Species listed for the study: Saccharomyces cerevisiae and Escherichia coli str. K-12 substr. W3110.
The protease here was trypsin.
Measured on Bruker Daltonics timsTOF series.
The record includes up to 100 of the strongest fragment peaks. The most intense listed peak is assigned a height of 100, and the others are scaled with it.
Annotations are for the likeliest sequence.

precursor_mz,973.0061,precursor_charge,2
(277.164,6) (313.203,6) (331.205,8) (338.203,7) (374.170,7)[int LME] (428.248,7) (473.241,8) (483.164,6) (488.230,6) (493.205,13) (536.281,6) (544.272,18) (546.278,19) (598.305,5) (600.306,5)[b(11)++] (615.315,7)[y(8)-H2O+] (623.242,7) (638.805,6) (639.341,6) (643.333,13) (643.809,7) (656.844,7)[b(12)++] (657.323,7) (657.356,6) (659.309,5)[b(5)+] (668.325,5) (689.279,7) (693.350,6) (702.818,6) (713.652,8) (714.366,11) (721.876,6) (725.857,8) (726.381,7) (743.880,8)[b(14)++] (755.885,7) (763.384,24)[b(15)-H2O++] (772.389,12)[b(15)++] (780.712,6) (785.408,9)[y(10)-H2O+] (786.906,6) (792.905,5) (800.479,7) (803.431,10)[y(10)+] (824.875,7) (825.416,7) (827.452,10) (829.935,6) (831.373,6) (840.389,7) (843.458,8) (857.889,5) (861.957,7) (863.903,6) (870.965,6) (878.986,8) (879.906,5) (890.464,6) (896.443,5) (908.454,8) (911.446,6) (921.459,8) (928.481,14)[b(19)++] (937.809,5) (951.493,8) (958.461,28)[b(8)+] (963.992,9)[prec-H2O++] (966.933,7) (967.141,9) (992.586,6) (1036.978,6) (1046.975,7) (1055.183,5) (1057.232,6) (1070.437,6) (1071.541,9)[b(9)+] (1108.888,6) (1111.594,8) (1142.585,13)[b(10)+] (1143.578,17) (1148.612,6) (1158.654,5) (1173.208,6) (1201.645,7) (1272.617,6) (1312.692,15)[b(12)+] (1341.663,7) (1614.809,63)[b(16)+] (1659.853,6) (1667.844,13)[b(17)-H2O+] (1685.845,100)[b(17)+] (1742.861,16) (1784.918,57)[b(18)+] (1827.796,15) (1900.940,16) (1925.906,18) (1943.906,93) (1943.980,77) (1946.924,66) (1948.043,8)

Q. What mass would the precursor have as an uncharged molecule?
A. 1943.998 Da, obtained as 2 × (m/z − 1.00728).

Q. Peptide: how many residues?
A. A total of 20 residues.

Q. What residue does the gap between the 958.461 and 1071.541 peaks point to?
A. Difference 113.080, in line with leucine or isoleucine (L/I) (residue mass 113.084).

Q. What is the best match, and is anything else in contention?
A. RLMEEEGILAGISSGAAVAA
Certainty: very high
Other possibilities: nothing close

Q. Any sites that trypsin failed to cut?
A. Yes; the enzyme missed 1, after R1.

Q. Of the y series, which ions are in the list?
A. y10.